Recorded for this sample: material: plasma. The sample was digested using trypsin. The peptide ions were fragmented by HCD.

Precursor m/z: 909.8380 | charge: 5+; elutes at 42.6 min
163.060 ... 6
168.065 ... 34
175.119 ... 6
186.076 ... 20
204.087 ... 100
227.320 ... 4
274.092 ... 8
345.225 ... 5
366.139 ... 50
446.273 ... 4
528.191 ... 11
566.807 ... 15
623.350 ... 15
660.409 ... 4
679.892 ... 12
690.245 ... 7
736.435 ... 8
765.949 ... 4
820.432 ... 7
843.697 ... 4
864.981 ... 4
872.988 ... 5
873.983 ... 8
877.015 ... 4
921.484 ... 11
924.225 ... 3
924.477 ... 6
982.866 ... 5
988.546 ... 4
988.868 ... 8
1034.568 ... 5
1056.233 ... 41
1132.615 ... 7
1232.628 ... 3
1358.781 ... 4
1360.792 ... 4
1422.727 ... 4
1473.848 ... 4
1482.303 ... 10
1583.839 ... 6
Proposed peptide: LSLHRPALEDLLLGSEANLTC(+57.02)TLTGLR, glycosylated (about 1582 Da of glycan, composition uncertain) [90%]
Precursor neutral mass: 4544.154 Da
Fragment matches: HexNAc-2H2O oxonium 168.065, y1 175.119, HexNAc-H2O oxonium 186.076, HexNAc oxonium 204.087, y3 345.225, HexHexNAc oxonium 366.139, y4 446.273, Hex2HexNAc oxonium 528.191, b10 2+ 566.807, b11 2+ 623.350, y6 660.409, b12 2+ 679.892, b13 2+ 736.435, y7 820.432, b16 2+ 872.988, y8 921.484, Y4 4+ 924.225, Y4 4+ iso1 924.477, Y0 3+ 988.546, y9 1034.568, Y1 3+ 1056.233, b10 1132.615, b12 1358.781, Y0 2+ 1482.303, Y1 2+ 1583.839